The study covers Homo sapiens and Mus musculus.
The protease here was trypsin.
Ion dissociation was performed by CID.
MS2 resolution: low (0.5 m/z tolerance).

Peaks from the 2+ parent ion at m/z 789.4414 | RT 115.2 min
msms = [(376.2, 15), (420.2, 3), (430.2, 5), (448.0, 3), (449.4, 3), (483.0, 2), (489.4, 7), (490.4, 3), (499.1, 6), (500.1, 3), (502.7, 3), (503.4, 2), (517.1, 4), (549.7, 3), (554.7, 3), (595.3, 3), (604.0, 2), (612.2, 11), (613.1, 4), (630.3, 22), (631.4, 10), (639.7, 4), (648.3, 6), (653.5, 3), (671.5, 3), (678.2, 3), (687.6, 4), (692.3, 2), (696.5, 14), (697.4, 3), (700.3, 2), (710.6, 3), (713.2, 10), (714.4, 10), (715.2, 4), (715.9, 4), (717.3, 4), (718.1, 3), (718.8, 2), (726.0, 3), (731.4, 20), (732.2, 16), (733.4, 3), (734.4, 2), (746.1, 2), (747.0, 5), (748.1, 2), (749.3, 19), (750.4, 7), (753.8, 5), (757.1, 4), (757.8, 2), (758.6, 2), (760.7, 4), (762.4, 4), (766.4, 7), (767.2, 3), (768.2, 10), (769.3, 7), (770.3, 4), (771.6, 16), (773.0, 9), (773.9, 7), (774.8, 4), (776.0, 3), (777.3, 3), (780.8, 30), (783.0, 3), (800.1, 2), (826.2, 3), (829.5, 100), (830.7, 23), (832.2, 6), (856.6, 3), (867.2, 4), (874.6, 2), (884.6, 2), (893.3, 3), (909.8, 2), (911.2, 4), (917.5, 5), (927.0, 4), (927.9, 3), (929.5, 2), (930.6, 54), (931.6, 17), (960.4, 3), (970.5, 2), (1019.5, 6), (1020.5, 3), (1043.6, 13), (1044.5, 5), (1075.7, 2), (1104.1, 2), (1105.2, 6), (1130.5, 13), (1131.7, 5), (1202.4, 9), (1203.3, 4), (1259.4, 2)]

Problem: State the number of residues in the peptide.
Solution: The peptide is 12 residues long.

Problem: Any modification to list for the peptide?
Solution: Yes: a TMT 6/10/11-plex tag on K12.

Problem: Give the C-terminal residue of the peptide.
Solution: Lysine, i.e. K.

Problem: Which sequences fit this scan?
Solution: SVNFSLTPNEIK[TMT6plex] (0.99)

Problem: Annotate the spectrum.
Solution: 376.2 [y1], 420.2 [a4], 489.4 [y2], 490.4 [y2 iso1], 517.1 [b5-H2O], 630.3 [b6-H2O or y9-H2O++], 648.3 [b6], 696.5 [y10++], 731.4 [b7-H2O], 749.3 [b7], 750.4 [b7 iso1], 780.8 [p-H2O++], 829.5 [y5], 830.7 [y5 iso1], 930.6 [y6], 931.6 [y6 iso1], 960.4 [b9], 1043.6 [y7], 1044.5 [y7 iso1], 1130.5 [y8], 1131.7 [y8 iso1], 1202.4 [b11], 1203.3 [b11 iso1]

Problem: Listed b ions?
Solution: b6, b7, b9 and b11.

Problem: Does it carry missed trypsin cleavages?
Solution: None.